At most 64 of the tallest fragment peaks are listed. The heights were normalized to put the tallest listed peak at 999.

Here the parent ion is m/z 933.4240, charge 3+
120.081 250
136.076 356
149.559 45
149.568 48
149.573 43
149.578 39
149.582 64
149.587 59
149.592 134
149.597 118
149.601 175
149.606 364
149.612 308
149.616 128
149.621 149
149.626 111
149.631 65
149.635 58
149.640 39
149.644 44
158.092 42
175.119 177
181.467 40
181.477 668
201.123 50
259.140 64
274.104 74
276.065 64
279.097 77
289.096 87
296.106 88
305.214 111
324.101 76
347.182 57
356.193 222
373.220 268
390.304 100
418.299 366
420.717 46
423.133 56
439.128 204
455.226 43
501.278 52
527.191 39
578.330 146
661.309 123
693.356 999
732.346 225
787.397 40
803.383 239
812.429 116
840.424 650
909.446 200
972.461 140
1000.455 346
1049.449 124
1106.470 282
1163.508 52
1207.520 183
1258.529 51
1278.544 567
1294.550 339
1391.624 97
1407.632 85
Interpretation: [+304.2071]-IC[+57.0215]DFC[+57.0215]YDLLSTGDMAAC[+57.0215]QPTR, 99%
Chemical formula: C111[13C]7H185N29[15N]2O39S4
Monoisotopic mass: 2797.2504 Da
Bond coverage: 18 of 20
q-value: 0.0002
From protein: Pleckstrin homology domain-containing family F member 2 (Plekhf2, Q91WB4)
Location: 203-223
Ions assigned: 120.081 is immonium F, 136.076 is immonium Y, 158.092 is y1-NH3, 175.119 is y1, 201.123 is int LS, 259.140 is y2-NH3, 274.104 is int TGD, 276.065 is int C[+57.0215]D, 279.097 is int YD, 289.096 is int C[+57.0215]Q, 296.106 is int C[+57.0215]Y-CO, 305.214 is whole tag, 324.101 is int C[+57.0215]Y, 356.193 is y3-NH3, 373.220 is y3, 390.304 is a1, 418.299 is b1, 423.133 is int C[+57.0215]DF, 439.128 is int C[+57.0215]YD, 501.278 is y4, 578.330 is b2, 661.309 is y5, 693.356 is b3, 732.346 is y6, 803.383 is y7, 812.429 is a4, 840.424 is b4, 972.461 is a5, 1000.455 is b5, 1049.449 is y9, 1106.470 is y10, 1163.508 is b6, 1207.520 is y11, 1278.544 is b7, 1294.550 is y12, 1391.624 is b8, 1407.632 is y13

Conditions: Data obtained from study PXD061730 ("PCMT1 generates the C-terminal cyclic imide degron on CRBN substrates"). Organisms in this study: Homo sapiens and Mus musculus. Cleavage enzyme: trypsin. Fragmentation: HCD; instrument: Orbitrap Eclipse.